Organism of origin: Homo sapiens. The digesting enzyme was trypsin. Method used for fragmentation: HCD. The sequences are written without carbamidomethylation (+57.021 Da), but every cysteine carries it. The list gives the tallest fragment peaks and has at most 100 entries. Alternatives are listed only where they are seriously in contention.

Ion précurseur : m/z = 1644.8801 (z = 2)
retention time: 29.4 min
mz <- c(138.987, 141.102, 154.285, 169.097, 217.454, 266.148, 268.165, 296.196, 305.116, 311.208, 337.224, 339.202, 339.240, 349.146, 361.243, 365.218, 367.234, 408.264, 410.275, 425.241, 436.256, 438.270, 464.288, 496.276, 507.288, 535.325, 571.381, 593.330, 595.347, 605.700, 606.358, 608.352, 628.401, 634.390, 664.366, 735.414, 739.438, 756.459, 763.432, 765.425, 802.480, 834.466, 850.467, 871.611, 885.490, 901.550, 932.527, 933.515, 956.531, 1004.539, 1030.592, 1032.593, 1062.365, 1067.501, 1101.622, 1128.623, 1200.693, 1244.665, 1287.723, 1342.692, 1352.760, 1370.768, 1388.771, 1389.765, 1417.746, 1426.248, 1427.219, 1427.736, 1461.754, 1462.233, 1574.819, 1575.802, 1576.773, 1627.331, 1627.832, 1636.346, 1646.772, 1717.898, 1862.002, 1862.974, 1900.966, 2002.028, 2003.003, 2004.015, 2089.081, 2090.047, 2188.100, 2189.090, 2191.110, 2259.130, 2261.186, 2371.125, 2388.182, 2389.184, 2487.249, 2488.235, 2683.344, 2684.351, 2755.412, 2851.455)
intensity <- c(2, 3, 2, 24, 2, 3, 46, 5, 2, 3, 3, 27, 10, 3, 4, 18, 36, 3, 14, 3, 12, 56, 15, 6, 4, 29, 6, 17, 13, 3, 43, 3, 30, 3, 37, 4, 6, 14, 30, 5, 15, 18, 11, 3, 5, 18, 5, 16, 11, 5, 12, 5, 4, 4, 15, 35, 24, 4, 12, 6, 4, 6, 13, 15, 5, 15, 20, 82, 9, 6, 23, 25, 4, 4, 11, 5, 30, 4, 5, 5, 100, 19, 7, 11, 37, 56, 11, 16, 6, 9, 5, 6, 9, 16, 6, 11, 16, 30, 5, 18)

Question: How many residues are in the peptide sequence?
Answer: Residues: 34.

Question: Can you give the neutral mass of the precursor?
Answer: 3287.746 Da, which is the difference m/z − 1.00728 multiplied by 2.

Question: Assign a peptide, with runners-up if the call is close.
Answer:
1. PAVVAPAPVVEAVSTPSAAFPSDATAEQGPILTK: firm, 99%

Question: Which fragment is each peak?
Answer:
| m/z | ion |
|---|---|
| 361.243 | y3 |
| 571.381 | y5 |
| 628.401 | y6 |
| 756.459 | y7 |
| 885.490 | y8 |
| 956.531 | y9 |
| 1128.623 | y11 |
| 1427.736 | y14 |
| 1574.819 | y15 |
| 1900.966 | y19 |
| 2002.028 | y20 |
| 2188.100 | y22 |
| 2259.130 | y23 |
| 2388.182 | y24 |
| 2487.249 | y25 |
| 2683.344 | y27 |
| 2851.455 | y29 |
| 1426.248 | y29²⁺ |
| 1461.754 | y30²⁺ |
| 169.097 | b2 |
| 268.165 | b3 |
| 367.234 | b4 |
| 438.270 | b5 |
| 535.325 | b6 |
| 606.358 | b7 |
| 802.480 | b9 |
| 901.550 | b10 |
| 1030.592 | b11 |
| 1101.622 | b12 |
| 1200.693 | b13 |
| 1287.723 | b14 |
| 1388.771 | b15 |
| 1862.002 | b20 |
| 739.438 | y7-NH3 |
| 1627.832 | y16-H2O |
| 1370.768 | b15-H2O |
| 141.102 | a2 |
| 339.240 | a4 |
| 410.275 | a5 |
| 1636.346 | prec-NH3²⁺ |
| 266.148 | internal-PAP |
| 296.196 | internal-PVV |
| 339.202 | internal-VAPA |
| 365.218 | internal-PAPV |
| 425.241 | internal-PVVE |
| 464.288 | internal-PAPVV |
| 496.276 | internal-PVVEA |
| 593.330 | internal-PAPVVE |
| 595.347 | internal-PVVEAV |
| 1389.765 | b15 13C |
| 2189.090 | y22 13C |
| 2389.184 | y24 13C |
| 2488.235 | y25 13C |
| 2684.351 | y27 13C |

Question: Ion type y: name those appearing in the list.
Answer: y3, y5, y6, y7, y8, y9, y11, y14, y15, y19, y20, y22, y23, y24, y25, y27, y29 and y30.

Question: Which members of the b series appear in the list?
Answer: b2, b3, b4, b5, b6, b7, b9, b10, b11, b12, b13, b14, b15 and b20.

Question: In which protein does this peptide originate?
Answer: Interleukin enhancer-binding factor 3 (ILF3, Q12906), residues 490 to 523.

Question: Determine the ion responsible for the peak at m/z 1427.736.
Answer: m/z 1427.736 = y14; the last 14 residues (PSDATAEQGPILTK), charge 1+.